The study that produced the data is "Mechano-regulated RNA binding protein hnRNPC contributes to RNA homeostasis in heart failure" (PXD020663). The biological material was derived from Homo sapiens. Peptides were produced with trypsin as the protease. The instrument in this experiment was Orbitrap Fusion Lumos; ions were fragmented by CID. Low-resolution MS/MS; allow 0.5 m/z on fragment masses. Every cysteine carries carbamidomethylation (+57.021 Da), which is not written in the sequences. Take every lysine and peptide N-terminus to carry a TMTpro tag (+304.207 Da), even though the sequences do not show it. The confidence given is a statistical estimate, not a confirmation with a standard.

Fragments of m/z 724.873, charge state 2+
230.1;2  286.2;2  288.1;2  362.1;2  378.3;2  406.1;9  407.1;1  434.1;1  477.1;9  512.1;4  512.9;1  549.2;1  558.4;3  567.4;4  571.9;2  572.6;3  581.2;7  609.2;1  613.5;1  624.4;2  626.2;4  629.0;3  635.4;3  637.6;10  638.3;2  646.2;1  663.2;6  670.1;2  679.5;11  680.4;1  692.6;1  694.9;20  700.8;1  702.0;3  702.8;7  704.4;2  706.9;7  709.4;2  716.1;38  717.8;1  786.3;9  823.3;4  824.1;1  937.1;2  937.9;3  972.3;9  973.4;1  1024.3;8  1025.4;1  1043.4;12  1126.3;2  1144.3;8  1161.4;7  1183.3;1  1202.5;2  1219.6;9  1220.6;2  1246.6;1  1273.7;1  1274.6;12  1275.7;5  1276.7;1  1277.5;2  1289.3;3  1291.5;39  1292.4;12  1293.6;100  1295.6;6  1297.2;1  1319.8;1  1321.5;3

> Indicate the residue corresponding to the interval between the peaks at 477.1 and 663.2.
With a residue mass of 186.1, tryptophan (W) matches the gap of 186.1.

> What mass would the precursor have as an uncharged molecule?
The calculation (m/z − 1.00728) × 2 returns 1447.731 Da.

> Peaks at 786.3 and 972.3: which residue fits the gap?
The difference is 186.0, which corresponds to tryptophan (W), residue mass 186.1.

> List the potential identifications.
TAWCNSHLR - 0.99

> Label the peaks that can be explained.
406.1 is b1; 477.1 is b2; 512.1 is y4; 581.2 is b7 2+; 626.2 is y5; 637.6 is b8 2+; 663.2 is b3; 716.1 is parent-H2O 2+; 786.3 is y6; 823.3 is b4; 972.3 is y7; 973.4 is y7 M+1; 1024.3 is b6; 1043.4 is y8; 1144.3 is b7-NH3; 1161.4 is b7; 1274.6 is b8; 1275.7 is b8 M+1

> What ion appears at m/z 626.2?
mz=626.2; ion=y5; description=the last 5 residues (NSHLR), charge 1+

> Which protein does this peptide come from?
Alpha-actinin-1 (ACTN1, P12814), residues 38 to 46 (other genes whose proteins hold it: 3).

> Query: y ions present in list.
y4, y5, y6, y7 and y8.

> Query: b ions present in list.
b1, b2, b3, b4, b6, b7 and b8.